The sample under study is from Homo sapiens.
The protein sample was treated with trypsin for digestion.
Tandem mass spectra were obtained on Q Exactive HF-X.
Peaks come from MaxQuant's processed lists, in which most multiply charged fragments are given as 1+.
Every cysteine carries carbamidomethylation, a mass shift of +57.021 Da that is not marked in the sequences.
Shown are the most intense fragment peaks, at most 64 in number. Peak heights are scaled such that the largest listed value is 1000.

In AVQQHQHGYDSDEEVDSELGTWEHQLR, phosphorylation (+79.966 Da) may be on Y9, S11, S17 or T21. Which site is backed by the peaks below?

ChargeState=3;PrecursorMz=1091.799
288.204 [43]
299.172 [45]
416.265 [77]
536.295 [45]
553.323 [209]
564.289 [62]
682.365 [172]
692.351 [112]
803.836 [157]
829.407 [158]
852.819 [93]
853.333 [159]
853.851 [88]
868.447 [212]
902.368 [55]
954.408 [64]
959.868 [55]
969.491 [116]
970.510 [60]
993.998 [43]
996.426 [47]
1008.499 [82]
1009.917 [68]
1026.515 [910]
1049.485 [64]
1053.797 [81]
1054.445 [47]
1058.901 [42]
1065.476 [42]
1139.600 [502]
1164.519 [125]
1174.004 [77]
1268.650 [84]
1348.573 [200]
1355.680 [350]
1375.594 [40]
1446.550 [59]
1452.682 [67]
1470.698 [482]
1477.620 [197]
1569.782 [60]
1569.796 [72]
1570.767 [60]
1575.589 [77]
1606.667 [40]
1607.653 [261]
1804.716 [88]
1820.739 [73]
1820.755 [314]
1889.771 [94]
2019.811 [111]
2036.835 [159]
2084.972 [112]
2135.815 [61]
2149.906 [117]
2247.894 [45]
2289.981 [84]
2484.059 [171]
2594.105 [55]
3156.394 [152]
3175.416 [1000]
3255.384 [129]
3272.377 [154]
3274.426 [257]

The site of modification is S11; the peptide is AVQQHQHGYDS[+79.9663]DEEVDSELGTWEHQLR. Judged by b9 at 1049.485 and b10 at 1164.519, the fit is to S11 and not to Y9. A fit to b14^2+ at 852.819, y11 at 1355.680 and y12 at 1470.698 is obtained with S11 and not with S17. It is S11, and not T21, that fits y8 at 1026.515, y9 at 1139.600 and y12 at 1470.698.

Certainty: secure
Peak assignments: 1026.52 y8; 1139.60 y9; 1470.70 y12; 1355.68 y11; 1820.76 b16-H3PO4; 868.45 y6; 553.32 y4; 1348.57 b12-H3PO4; 1477.62 b13-H3PO4; 682.37 y5; 2484.06 y21-H3PO4; 2036.84 b18-H3PO4; 829.41 b7; 803.84 b14-H3PO4^2+; 1164.52 b10; 2149.91 b19-H3PO4; 969.49 y7; 692.35 b6; 852.82 b14^2+; 1268.65 y10; 2289.98 y19-H3PO4; 1008.50 y8-H2O; 1575.59 b13; 1174.00 y20-H3PO4^2+; 416.27 y3; 1452.68 y12-H2O; 954.41 b17-H3PO4^2+; 1049.49 b9; 564.29 b5; 1569.78 y13; 1446.55 b12; 959.87 b16^2+; 299.17 b3; 536.30 y4-NH3; 2247.89 b19; 288.20 y2; 1058.90 b18-H2O^2+; 1606.67 b14-H3PO4